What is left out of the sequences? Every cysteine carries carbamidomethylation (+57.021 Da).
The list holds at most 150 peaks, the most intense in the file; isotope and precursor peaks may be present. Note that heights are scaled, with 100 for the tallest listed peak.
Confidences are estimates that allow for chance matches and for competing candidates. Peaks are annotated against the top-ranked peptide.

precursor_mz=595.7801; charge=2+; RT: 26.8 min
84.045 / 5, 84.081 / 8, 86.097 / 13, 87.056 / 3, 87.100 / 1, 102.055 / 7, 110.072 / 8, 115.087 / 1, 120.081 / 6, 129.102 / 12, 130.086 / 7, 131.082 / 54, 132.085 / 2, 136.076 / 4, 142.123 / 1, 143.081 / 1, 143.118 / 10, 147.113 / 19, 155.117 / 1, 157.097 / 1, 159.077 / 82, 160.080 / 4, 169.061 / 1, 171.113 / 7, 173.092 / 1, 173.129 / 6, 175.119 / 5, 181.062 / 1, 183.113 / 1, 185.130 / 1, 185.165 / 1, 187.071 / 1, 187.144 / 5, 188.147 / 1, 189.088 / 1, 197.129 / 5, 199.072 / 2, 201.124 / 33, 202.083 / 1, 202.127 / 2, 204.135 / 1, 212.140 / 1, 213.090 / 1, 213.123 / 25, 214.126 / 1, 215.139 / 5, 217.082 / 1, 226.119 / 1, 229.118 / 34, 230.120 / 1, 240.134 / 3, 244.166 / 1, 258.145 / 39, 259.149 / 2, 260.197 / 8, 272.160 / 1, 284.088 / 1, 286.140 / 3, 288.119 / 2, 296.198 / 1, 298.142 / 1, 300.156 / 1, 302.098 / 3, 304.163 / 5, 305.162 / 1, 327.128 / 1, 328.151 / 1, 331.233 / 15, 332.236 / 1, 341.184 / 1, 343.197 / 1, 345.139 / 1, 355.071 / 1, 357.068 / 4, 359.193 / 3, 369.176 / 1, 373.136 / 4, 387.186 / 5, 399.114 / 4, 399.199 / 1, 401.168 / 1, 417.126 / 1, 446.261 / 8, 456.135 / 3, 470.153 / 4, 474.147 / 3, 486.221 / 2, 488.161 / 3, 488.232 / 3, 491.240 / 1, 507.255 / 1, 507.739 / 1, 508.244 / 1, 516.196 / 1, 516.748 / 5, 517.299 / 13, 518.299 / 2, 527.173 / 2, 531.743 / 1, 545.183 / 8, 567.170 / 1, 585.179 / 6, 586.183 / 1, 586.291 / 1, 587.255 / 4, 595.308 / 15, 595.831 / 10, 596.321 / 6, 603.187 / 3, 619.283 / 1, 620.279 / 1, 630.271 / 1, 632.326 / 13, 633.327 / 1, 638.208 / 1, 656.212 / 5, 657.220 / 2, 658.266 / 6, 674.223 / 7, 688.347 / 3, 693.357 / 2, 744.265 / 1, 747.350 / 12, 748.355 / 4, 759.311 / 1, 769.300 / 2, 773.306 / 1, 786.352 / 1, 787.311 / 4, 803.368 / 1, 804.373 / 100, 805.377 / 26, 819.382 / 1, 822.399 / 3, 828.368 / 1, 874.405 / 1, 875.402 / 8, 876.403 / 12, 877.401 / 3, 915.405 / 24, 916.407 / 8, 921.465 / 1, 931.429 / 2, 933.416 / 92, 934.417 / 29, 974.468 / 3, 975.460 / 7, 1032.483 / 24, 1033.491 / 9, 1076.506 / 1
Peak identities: y1 147.11, y2 260.20, y3 331.23, y4 446.26, y5 517.30, y6 632.33, y7 747.35, y8 804.37, y9 933.42, y10 1032.48, y10++ 516.75, b2 159.08, b3 258.15, b4 387.19, y1-H2O 129.10, y1-NH3 130.09, y9-H2O 915.41, y10-H2O++ 507.74, b3-H2O 240.13, b4-H2O 369.18, a2 131.08, a4 359.19, int. AV-CO 143.12, int. EG-H2O 169.06, int. AV 171.11, int. AI 185.13, int. EG 187.07, int. VE-CO 201.12, int. VE 229.12, int. EGD-H2O 284.09, int. VEG 286.14, int. AVE 300.16, int. EGD 302.10, int. DADA 373.14, int. VEGD 401.17, int. EGDD 417.13, immonium E-H2O 84.05, immonium K-NH3 84.08, immonium L/I 86.10, immonium E 102.06, immonium L/I 13C 87.10, a2 13C 132.09, b2 13C 160.08, int. VE-CO 13C 202.13, int. VE 13C 230.12, b3 13C 259.15, y3 13C 332.24, y10-H2O++ 13C 508.24, y5 13C 518.30, y6 13C 633.33, y7 13C 748.36, y8 13C 805.38, y9-H2O 13C 916.41, y9 13C 934.42, y10 13C 1033.49
Candidate peptides:
1. SAVEGDDADAIK (0.99)
Mods: none
Chemical formula: C48H79N13O22
Calculated monoisotopic mass: 1189.5463 Da
Precursor error: -0.5 ppm
Matched intensity: 73%
Bond coverage: 10 of 11
Neutral mass: 1189.546 Da
Order not fixed by the main ion series: S1-A2

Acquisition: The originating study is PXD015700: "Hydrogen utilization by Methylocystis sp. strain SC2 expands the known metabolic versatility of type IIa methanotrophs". The sample comes from Methylocystis hydrogenophila. The sample: strain: SC2; material: cells. The proteins had been digested by trypsin. Spectra from Q Exactive.